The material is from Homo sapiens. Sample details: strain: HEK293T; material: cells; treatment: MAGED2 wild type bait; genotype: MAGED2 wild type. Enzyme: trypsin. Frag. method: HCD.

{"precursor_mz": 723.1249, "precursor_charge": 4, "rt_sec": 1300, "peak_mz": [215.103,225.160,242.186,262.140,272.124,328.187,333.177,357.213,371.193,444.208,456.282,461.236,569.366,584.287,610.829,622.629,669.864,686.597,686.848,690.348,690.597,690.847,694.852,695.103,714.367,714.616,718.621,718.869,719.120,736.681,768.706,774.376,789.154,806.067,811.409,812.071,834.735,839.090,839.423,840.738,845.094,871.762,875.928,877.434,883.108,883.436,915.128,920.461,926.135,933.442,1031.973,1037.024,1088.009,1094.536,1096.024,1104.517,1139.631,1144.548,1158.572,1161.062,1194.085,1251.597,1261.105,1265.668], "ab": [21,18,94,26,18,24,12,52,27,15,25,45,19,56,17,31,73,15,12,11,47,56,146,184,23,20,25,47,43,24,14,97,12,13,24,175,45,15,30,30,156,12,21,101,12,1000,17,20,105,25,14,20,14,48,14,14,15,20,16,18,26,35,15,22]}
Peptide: LKDVLLQVDDERRNAEQYKDQADK (0.99)
Modified residues: none | Elemental formula: C122H201N37O44 | Monoisotopic mass: 2888.4628 Da | Explained intensity: 75% | Protein: Myosin-9 (MYH9, P35579) | Location: 1844-1867
Identified fragments:
215.103,internal DV
225.160,b2-NH3+
242.186,b2+
262.140,y2+
328.187,internal DVL
333.177,y3+
357.213,b3+
444.208,y4-NH3+
456.282,b4+
461.236,y4+
569.366,b5+
584.287,y14+++
622.629,y15+++
694.852,y23++++
695.103,y23++++ iso1
718.621,parent-H2O++++
718.869,parent-NH3++++
719.120,parent-NH3++++ iso1
736.681,y18+++
774.376,y19+++
811.409,y13++
812.071,y20+++
845.094,y21+++
875.928,y14++
883.436,y22+++
915.128,b23+++
926.135,y23+++
933.442,y15++
1031.973,y17-NH3++
1104.517,y18++
1139.631,b10+
1161.062,y19++